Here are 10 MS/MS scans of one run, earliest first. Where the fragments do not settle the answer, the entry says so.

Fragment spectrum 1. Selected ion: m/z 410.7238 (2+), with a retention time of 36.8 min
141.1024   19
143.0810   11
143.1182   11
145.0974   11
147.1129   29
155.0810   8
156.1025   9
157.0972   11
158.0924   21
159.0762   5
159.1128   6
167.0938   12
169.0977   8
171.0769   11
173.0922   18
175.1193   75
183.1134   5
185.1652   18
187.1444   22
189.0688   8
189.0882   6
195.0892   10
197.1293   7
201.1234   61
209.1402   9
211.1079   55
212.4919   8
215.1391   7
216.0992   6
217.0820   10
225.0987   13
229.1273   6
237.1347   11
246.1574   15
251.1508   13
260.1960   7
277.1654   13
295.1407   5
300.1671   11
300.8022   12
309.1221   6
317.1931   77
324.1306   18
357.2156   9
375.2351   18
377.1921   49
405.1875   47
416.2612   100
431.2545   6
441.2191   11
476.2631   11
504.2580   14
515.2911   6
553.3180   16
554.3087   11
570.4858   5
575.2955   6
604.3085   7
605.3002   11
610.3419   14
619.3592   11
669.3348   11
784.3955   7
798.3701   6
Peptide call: IN[Ammonia-loss]GHVAAR [leaning, 75%]
Annotated peaks: 143.0810 = internal AA; 158.0924 = y_1-NH3; 167.0938 = internal GH-CO; 175.1193 = y_1; 183.1134 = a_2; 195.0892 = internal GH; 209.1402 = internal HV-CO; 211.1079 = b_2; 229.1273 = y_2-NH3; 237.1347 = internal HV; 246.1574 = y_2; 277.1654 = y_5^2; 300.1671 = y_3-NH3; 317.1931 = y_3; 377.1921 = a_4; 405.1875 = b_4; 416.2612 = y_4; 476.2631 = a_5; 504.2580 = b_5; 553.3180 = y_5; 575.2955 = b_6; 610.3419 = y_6

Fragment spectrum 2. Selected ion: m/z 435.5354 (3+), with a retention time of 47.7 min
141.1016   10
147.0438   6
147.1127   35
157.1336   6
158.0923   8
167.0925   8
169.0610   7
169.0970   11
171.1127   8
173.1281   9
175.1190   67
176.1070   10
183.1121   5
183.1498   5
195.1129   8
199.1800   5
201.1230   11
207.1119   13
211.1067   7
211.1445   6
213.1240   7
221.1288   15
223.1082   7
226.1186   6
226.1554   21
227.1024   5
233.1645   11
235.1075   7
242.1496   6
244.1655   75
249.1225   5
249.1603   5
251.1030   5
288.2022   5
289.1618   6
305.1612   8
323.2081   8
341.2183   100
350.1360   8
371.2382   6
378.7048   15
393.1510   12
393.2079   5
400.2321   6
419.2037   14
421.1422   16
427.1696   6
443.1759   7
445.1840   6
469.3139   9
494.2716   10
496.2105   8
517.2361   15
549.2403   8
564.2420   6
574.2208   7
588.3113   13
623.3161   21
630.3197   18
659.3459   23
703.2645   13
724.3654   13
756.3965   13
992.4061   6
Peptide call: SYH[Carbamidomethyl]EEFNPPK [tentative, 50%]; alternatively [Carbamidomethyl]-SYHEEFNPPK [doubtful, 20%]
Annotated peaks, taking the likeliest candidate: 147.1127 = y_1; 171.1127 = y_3^2; 223.1082 = a_2; 226.1554 = y_2-H2O; 244.1655 = y_2; 251.1030 = b_2; 323.2081 = y_3-H2O; 341.2183 = y_3; 427.1696 = b_3-H2O; 445.1840 = b_3; 574.2208 = b_4; 703.2645 = b_5

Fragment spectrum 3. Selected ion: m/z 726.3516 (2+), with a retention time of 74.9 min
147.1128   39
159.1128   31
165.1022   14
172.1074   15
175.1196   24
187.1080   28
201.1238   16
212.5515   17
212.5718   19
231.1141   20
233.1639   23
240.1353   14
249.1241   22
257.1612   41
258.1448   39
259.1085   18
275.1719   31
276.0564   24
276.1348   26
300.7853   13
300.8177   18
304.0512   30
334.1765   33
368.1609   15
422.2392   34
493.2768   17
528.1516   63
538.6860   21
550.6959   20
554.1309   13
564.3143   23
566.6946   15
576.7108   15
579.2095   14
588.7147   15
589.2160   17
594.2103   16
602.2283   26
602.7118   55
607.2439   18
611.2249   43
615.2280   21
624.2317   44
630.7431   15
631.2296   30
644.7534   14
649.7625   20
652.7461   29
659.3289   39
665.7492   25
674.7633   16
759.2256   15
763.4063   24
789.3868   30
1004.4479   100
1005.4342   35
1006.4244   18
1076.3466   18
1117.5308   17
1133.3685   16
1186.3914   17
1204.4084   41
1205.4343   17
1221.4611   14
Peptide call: SVFIGC[Carbamidomethyl]QPQC[Carbamidomethyl]VR selected as M+1 [leaning, 70%]
Annotated peaks: 159.1128 = a_2; 175.1196 = y_1; 187.1080 = b_2; 257.1612 = y_2-NH3; 334.1765 = b_3; 659.3289 = y_5; 1004.4479 = y_8; 1117.5308 = y_9

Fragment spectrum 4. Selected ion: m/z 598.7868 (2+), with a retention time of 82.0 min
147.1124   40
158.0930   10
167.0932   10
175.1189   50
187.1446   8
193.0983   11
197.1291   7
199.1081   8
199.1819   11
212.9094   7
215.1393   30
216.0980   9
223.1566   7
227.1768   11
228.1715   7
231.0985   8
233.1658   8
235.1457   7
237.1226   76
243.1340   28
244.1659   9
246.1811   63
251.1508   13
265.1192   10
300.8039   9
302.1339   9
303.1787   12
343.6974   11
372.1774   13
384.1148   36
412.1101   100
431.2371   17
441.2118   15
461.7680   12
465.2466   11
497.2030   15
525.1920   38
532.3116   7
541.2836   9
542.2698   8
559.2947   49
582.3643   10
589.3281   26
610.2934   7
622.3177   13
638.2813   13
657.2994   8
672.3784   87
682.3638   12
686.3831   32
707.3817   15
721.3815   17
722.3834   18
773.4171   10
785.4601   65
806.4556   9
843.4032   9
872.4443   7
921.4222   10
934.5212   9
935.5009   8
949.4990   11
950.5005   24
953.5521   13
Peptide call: C[Pyro-carbamidomethyl]MHLIQQGAR [leaning, 75%]
Annotated peaks: 158.0930 = y_1-NH3; 175.1189 = y_1; 303.1787 = y_3; 384.1148 = a_3; 412.1101 = b_3; 431.2371 = y_4; 461.7680 = y_8^2; 497.2030 = a_4; 525.1920 = b_4; 542.2698 = y_5-NH3; 559.2947 = y_5; 638.2813 = b_5; 672.3784 = y_6; 785.4601 = y_7

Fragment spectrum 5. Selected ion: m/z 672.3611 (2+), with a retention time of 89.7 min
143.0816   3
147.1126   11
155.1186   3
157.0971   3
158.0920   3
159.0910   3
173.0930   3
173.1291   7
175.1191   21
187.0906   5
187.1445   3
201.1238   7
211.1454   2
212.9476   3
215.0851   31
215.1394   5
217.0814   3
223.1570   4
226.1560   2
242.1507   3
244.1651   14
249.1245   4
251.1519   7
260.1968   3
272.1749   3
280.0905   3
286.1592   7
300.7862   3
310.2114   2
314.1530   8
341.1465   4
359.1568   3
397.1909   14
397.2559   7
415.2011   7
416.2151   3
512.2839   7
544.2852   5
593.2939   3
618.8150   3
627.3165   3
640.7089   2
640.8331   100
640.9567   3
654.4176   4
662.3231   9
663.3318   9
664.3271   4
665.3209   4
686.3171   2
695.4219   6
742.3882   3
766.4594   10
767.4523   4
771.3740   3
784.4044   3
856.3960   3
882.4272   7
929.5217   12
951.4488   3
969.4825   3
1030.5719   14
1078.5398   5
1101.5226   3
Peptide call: [Delta:H(2)C(2)]-MGVTYAAQVHLK [fairly confident, 85%]
Annotated peaks: 147.1126 = y_1; 187.0906 = a_2; 215.0851 = b_2; 260.1968 = y_2; 286.1592 = a_3; 314.1530 = b_3; 397.1909 = b_4-H2O; 397.2559 = y_3; 415.2011 = b_4; 695.4219 = y_6; 766.4594 = y_7; 929.5217 = y_8; 1030.5719 = y_9

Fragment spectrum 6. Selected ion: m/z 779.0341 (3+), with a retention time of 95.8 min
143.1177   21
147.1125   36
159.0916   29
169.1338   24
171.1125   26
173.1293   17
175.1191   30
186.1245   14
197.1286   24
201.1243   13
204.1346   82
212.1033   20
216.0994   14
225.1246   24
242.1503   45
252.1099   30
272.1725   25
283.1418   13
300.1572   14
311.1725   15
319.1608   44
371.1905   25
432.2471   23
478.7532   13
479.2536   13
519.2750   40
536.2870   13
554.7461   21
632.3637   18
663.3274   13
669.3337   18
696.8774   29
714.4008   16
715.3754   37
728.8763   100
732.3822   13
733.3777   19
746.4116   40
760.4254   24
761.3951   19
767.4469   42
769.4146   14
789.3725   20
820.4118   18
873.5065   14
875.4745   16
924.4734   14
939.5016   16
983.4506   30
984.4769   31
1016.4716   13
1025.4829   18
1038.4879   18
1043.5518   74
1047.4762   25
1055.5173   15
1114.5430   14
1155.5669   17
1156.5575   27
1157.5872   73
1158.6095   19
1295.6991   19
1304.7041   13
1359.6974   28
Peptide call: unidentified

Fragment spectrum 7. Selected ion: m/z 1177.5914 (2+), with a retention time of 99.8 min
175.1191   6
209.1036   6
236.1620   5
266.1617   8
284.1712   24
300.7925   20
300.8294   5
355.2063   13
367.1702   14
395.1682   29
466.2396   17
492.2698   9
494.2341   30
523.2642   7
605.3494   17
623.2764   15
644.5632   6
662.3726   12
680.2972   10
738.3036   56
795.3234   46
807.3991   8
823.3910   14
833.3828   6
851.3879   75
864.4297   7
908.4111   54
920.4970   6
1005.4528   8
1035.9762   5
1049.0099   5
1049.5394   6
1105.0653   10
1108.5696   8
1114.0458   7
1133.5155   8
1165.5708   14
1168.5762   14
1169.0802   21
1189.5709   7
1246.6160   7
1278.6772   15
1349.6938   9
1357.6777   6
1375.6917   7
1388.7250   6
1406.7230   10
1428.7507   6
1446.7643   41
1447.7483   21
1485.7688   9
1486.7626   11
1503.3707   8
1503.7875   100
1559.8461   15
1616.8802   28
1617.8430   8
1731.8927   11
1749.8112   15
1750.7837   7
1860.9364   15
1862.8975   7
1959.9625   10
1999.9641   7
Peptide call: AADHVEDLPGALSTLSD[Carbamidomethyl]LHAHK [doubtful, 15%]; alternatively AADHVED[Carbamidomethyl]LPGALSTLSDLHAHK [doubtful, 10%]
Annotated peaks, taking the likeliest candidate: 209.1036 = internal HA; 266.1617 = y_2-H2O; 284.1712 = y_2; 355.2063 = y_3; 367.1702 = a_4; 395.1682 = b_4; 466.2396 = a_5; 492.2698 = y_4; 494.2341 = b_5; 605.3494 = y_5; 623.2764 = b_6; 738.3036 = b_7; 823.3910 = a_8; 833.3828 = b_8-H2O; 851.3879 = b_8; 864.4297 = y_7; 1005.4528 = b_10; 1168.5762 = prec-H2O^2; 1169.0802 = prec-NH3^2; 1189.5709 = b_12; 1278.6772 = y_11; 1388.7250 = y_13-H2O; 1406.7230 = y_13; 1485.7688 = y_14-H2O; 1486.7626 = y_14-NH3; 1503.7875 = y_14; 1616.8802 = y_15; 1731.8927 = y_16; 1749.8112 = b_17; 1860.9364 = y_17; 1862.8975 = b_18; 1999.9641 = b_19

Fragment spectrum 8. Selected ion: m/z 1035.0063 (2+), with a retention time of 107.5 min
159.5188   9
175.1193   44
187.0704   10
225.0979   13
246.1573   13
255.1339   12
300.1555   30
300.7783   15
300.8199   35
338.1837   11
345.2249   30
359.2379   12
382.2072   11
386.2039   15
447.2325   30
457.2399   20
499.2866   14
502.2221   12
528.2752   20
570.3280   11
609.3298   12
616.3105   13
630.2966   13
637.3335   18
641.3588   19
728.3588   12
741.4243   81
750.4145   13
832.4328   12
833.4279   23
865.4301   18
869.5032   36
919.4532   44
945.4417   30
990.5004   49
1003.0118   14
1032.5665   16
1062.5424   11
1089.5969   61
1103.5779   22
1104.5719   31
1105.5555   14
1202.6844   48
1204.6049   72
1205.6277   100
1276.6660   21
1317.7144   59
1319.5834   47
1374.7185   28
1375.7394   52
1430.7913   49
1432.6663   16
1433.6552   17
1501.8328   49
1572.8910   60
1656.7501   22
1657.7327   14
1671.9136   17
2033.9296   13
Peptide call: LGN[Deamidated]DFM[Oxidation]GLTLASSQAVSNAR [tentative, 60%]; alternatively LGNDFM[Oxidation]GLTLASSQAVSNAR selected as M+1 [doubtful, 30%]
Annotated peaks, taking the likeliest candidate: 175.1193 = y_1; 246.1573 = y_2; 386.2039 = internal SQAV; 447.2325 = y_4; 728.3588 = y_7-NH3; 832.4328 = y_8; 919.4532 = y_9; 990.5004 = y_10; 1103.5779 = y_11; 1204.6049 = y_12; 1317.7144 = y_13; 1374.7185 = y_14

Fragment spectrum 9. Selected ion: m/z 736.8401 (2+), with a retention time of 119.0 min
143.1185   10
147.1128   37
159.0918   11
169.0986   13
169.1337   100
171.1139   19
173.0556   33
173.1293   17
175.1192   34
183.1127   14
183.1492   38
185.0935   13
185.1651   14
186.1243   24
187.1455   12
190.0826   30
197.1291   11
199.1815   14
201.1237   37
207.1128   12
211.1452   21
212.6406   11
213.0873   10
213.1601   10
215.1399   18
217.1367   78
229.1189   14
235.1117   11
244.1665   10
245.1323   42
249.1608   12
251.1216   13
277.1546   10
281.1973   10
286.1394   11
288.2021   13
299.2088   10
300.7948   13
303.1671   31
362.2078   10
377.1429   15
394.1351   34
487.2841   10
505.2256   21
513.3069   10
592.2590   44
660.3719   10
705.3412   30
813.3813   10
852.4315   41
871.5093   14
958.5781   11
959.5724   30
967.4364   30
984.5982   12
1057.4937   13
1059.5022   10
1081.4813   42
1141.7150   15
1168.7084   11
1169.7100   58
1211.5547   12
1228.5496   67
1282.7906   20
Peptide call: LMFNDFLSSSSD[Dehydrated]K [tentative, 40%]; alternatively LMFNDFLSS[Dehydrated]SSDK [doubtful, 15%]; alternatively LMFNDFLSSSS[Dehydrated]DK [doubtful, 15%]; alternatively LMFNDFLSSS[Dehydrated]SDK [doubtful, 15%]
Annotated peaks, taking the likeliest candidate: 147.1128 = y_1; 217.1367 = a_2; 245.1323 = b_2; 377.1429 = internal FND; 505.2256 = y_5; 592.2590 = y_6; 705.3412 = y_7; 967.4364 = y_9; 1081.4813 = y_10; 1228.5496 = y_11

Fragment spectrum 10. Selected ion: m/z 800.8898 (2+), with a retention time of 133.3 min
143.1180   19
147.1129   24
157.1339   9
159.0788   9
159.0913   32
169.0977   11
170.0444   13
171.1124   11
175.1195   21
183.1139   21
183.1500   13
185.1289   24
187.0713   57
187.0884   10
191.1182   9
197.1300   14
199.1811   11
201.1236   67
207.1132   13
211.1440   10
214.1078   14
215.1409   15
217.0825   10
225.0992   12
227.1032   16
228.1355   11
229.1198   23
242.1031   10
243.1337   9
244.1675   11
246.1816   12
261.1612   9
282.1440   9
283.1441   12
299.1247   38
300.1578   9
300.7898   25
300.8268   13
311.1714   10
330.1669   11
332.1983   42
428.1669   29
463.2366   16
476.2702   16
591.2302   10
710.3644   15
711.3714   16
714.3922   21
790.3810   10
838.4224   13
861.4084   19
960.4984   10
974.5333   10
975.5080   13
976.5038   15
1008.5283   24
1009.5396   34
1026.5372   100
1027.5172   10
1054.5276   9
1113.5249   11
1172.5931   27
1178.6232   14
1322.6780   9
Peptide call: unassigned

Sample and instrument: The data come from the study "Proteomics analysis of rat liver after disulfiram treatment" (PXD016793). The sample is from Rattus norvegicus. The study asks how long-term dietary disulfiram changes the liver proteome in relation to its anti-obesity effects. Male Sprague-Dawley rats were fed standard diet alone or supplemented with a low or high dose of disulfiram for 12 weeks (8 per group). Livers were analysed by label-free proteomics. Conditions of this sample: strain: Sprague-Dawley; material: liver; treatment: disulfiram; dose: 100 mg/kg body weight; medium: standard diet; time: 12 weeks. The protease here was trypsin. Instrument and fragmentation method: Q Exactive, HCD.